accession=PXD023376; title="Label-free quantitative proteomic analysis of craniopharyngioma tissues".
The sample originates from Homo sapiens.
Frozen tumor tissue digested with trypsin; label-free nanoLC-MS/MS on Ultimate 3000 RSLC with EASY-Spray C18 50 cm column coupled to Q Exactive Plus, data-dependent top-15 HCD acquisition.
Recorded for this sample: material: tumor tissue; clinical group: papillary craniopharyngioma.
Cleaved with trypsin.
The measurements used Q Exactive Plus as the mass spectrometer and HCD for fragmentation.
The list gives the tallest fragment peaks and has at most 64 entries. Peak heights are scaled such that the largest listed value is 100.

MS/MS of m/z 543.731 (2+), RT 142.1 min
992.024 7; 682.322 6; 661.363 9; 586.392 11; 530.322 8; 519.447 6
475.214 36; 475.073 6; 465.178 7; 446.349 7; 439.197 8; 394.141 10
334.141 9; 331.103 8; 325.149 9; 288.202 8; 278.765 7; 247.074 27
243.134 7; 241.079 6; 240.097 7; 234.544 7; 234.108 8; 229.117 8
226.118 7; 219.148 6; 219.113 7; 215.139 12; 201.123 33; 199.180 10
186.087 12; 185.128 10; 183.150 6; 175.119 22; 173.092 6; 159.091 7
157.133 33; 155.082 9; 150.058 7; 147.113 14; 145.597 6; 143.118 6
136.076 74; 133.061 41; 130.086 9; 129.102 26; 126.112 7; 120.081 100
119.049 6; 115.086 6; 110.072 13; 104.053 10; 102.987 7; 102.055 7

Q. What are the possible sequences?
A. {"MDFAFPGSTN": "near certain"}

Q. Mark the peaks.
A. 133.061 is y1, 234.108 is y2, 475.214 is y5, 247.074 is b2, 394.141 is b3, 465.178 is b4, 334.141 is DFA internal, 104.053 is M immonium, 120.081 is F immonium

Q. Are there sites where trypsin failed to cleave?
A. There are none.